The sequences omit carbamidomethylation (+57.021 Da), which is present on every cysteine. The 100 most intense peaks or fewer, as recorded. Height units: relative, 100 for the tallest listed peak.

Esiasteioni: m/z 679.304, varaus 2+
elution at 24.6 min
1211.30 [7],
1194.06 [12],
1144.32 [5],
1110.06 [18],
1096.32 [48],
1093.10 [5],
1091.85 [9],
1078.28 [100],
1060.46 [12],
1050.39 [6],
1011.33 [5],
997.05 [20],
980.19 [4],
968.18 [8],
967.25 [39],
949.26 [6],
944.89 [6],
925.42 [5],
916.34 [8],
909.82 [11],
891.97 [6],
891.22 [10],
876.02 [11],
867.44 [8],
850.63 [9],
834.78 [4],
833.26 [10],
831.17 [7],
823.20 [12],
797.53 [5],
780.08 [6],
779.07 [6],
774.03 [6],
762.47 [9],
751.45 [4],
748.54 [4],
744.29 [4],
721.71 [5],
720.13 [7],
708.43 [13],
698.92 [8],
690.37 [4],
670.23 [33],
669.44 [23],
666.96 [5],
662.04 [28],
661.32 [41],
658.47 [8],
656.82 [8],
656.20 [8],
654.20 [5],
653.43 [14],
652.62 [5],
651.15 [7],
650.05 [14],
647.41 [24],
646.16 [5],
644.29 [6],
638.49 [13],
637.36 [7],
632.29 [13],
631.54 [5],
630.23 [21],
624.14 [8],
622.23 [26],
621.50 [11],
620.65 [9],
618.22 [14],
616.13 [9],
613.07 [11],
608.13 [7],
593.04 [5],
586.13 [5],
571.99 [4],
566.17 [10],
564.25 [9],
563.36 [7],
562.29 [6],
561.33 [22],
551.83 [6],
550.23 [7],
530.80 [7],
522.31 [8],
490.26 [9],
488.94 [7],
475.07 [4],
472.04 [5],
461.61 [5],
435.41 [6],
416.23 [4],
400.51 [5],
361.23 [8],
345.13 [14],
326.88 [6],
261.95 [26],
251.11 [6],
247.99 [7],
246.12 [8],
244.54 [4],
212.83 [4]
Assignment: NM(ox)T(fo)GSDFAEITK
Certainty: possible
Competing matches: NM(ox)TGS(fo)DFAEITK - unlikely
The site of the modification is ambiguous.
Protein match: Large ribosomal subunit protein uL2 (rplB, A0A2T5IPC1)
Protein positions: 15-26
Protein's organism: Trichococcus patagoniensis
Neutral mass: 1356.593 Da
Ion assignments (top candidate): {"247.99": "y2", "261.95": "b2", "490.26": "y4", "622.23": "y11(2+)", "650.05": "b6", "651.15": "b6 M+1", "670.23": "precursor-H2O(2+)", "779.07": "b7-H2O", "823.20": "y7", "949.26": "y9-H2O", "967.25": "y9", "968.18": "y9 M+1", "980.19": "b9-NH3", "997.05": "b9", "1078.28": "y10-H2O", "1096.32": "y10", "1211.30": "b11"}

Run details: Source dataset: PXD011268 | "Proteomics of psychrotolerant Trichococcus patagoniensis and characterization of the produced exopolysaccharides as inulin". The biological material was derived from Trichococcus patagoniensis. For digestion, trypsin was used. Peptides were fragmented with CID and the spectra were recorded on LTQ Orbitrap. Fragment masses are of low resolution, good to about 0.5 m/z.